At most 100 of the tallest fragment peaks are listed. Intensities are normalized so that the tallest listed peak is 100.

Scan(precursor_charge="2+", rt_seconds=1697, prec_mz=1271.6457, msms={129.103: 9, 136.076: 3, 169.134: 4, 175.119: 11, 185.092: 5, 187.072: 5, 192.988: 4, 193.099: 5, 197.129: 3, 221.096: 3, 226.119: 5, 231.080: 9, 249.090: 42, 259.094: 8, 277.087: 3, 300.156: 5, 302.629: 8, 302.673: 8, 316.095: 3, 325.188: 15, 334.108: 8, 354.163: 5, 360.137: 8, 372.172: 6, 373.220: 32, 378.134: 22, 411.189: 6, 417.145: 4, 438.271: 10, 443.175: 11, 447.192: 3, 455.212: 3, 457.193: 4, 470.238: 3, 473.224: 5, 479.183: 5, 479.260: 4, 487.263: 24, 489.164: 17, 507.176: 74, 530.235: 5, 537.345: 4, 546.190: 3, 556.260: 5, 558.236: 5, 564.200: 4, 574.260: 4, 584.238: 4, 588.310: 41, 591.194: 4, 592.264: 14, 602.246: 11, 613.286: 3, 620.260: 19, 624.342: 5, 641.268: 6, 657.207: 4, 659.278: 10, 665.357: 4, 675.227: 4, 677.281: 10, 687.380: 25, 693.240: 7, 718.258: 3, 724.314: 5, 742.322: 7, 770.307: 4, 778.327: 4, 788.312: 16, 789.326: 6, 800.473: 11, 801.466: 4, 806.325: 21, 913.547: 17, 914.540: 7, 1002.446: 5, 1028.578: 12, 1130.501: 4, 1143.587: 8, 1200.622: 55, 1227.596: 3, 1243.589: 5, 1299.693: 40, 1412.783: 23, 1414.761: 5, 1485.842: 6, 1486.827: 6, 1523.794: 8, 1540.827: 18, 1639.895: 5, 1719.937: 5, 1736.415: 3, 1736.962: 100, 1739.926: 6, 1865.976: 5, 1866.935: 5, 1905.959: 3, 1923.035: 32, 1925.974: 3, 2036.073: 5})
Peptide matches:
- M(+15.99)TEEIGEPVQIVGDDLLVTNPTR (prob. 99%)
PTMs: oxidation on M1
Calculated monoisotopic mass: 2541.2632 Da
Share of listed intensity explained: 75%
Backbone bonds with an ion: 18 of 22
Protein: phosphopyruvate hydratase (LOC100837902, I1I3D1)
Protein positions: 316-338
Organism: Brachypodium distachyon
Peak labels: 169.134 (PV-CO internal) | 175.119 (y1) | 185.092 (b2-CH4SO) | 187.072 (GE internal) | 197.129 (PV internal) | 221.096 (a2) | 231.080 (b2-H2O) | 249.090 (b2) | 259.094 (EE internal) | 300.156 (EIG internal) | 325.188 (PVQ internal) | 373.220 (y3) | 378.134 (b3) | 438.271 (PVQI internal) | 443.175 (b4-CH4SO) | 470.238 (y4-NH3) | 473.224 (TEEI internal) | 479.183 (a4) | 487.263 (y4) | 489.164 (b4-H2O) | 507.176 (b4) | 556.260 (b5-CH4SO) | 588.310 (y5) | 592.264 (a5) | 602.246 (b5-H2O) | 613.286 (b6-CH4SO) | 620.260 (b5) | 677.281 (b6) | 687.380 (y6) | 742.322 (b7-CH4SO) | 778.327 (a7) | 788.312 (b7-H2O) | 806.325 (b7) | 913.547 (y8) | 1002.446 (b9) | 1028.578 (y9) | 1130.501 (b10) | 1200.622 (y11) | 1243.589 (b11) | 1299.693 (y12) | 1412.783 (y13) | 1540.827 (y14) | 1639.895 (y15) | 1719.937 (y16-NH3) | 1736.962 (y16) | 1923.035 (y18)

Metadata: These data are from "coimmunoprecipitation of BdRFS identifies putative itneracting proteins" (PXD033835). Origin (species): Brachypodium distachyon. Sample details: material: leaf; health: healthy; extract: co-immunoprecipitation eluate, in-gel trypsin digest. Peptides were produced with trypsin as the protease. The mass spectrometer used was Q Exactive HF, with HCD as the fragmentation method.